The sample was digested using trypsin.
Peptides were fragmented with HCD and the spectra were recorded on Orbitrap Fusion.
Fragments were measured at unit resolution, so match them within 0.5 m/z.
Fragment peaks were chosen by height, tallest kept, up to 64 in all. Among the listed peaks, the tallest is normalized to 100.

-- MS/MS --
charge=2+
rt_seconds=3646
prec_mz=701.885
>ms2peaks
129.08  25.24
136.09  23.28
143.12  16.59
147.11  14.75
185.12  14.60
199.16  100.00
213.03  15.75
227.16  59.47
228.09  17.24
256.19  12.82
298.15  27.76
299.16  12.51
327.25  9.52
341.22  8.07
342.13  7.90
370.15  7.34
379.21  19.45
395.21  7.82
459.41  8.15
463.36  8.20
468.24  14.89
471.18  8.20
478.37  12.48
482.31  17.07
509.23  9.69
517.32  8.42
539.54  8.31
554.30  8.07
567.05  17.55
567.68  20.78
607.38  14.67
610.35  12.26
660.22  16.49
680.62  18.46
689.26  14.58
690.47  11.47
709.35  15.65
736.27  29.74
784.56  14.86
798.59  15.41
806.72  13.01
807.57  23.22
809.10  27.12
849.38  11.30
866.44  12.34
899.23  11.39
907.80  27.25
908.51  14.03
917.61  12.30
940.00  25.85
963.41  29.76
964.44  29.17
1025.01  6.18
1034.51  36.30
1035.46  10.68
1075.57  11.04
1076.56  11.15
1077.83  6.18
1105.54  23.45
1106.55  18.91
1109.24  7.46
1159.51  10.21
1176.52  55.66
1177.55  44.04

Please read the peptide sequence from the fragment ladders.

The uncharged mass of the precursor at m/z 701.885 (2+) is 1401.755 Da.

y-ion ladder, read starting at the C-terminus, from H2O plus a proton (19.018):
y1 147.11: +128.09 = K/Q
y3 379.21: +232.10 = a gap that could be C + E, or M + T
y4 478.37: +99.16 = V
y5 607.38: +129.01 = E
y6 736.27: +128.89 = E
y7 849.38: +113.11 = L/I
y8 963.41: +114.03 = N
y9 1034.51: +71.10 = A
y10 1105.54: +71.03 = A
y11 1176.52: +70.98 = A
Whole peptide (MH+) minus the last y ion: 226.24 = a gap that could be E + P, or L/I + L/I

b series | from N-terminus | start H+ (1.007):
b2 227.16: +226.15 = a gap that could be E + P, or L/I + L/I
b3 298.15: +70.99 = A
b ion 554.30: +256.15 = a mass that would fit K/Q + K/Q

What the steps support is [gap 226.15]AAANLEEV[gap 232.10](K/Q); they leave the rest open. L is written for L/I.

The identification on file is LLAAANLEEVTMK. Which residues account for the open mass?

Gap 226.15 -> LL (226.168)
Gap 232.10 -> TM (232.088)
Total: 1401.754 Da calculated, 1401.755 Da from the precursor.

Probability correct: 99%
Fragment matches:
147.11: y1
379.21: y3
478.37: y4
607.38: y5
736.27: y6
849.38: y7
963.41: y8
482.31: y8++
1034.51: y9
1105.54: y10
1176.52: y11
227.16: b2
298.15: b3
554.30: b6
129.08: y1-H2O
1159.51: y11-NH3
908.51: b9-NH3
199.16: a2
341.22: a4
1035.46: y9 iso1
1106.55: y10 iso1
1177.55: y11 iso1